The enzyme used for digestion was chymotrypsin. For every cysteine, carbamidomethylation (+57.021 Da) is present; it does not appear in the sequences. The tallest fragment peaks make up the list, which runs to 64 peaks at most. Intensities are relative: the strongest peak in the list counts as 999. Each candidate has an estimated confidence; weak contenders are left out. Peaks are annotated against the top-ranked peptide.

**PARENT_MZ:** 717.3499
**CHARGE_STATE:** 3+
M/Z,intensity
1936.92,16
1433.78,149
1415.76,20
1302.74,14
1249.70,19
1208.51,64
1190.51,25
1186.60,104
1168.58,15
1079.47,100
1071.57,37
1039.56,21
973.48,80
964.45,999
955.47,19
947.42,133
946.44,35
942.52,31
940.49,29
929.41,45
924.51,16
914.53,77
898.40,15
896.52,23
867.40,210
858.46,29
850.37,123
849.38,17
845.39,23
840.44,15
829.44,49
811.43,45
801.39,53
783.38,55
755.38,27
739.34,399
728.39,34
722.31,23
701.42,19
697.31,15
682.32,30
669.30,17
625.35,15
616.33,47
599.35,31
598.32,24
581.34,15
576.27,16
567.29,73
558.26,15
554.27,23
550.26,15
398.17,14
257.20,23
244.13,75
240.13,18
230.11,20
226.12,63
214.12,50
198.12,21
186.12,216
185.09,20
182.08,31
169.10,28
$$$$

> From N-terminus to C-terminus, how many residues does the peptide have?
Residue count: 18.

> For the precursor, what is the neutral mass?
2149.028 Da, which is the difference m/z − 1.00728 multiplied by 3.

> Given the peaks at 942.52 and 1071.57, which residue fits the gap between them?
Gap 129.05: glutamate (E), residue mass 129.04.

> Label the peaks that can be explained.
182.08  y(1)
567.29  y(4)
682.32  y(5)
739.34  y(6)
867.40  y(7)
964.45  y(8)
1079.47  y(9)
1208.51  y(10)
1936.92  y(16)
214.12  b(2)
599.35  b(5)
728.39  b(6)
829.44  b(7)
942.52  b(8)
1071.57  b(9)
1186.60  b(10)
550.26  y(4)-NH3
722.31  y(6)-NH3
849.38  y(7)-H2O
850.37  y(7)-NH3
946.44  y(8)-H2O
947.42  y(8)-NH3
1190.51  y(10)-H2O
581.34  b(5)-H2O
811.43  b(7)-H2O
924.51  b(8)-H2O
1168.58  b(10)-H2O
783.38  b(14)-H2O²⁺
186.12  a(2)
914.53  a(8)
198.12  internal PQ-CO
226.12  internal PQ
230.11  internal TQ
257.20  internal KK
398.17  internal DPQG
554.27  internal PQGDR

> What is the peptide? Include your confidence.
  NVKKEETIEDPQGDRTQY	0.99

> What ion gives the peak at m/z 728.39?
mz=728.39; ion=b(6); description=the first 6 residues (NVKKEE), charge 1+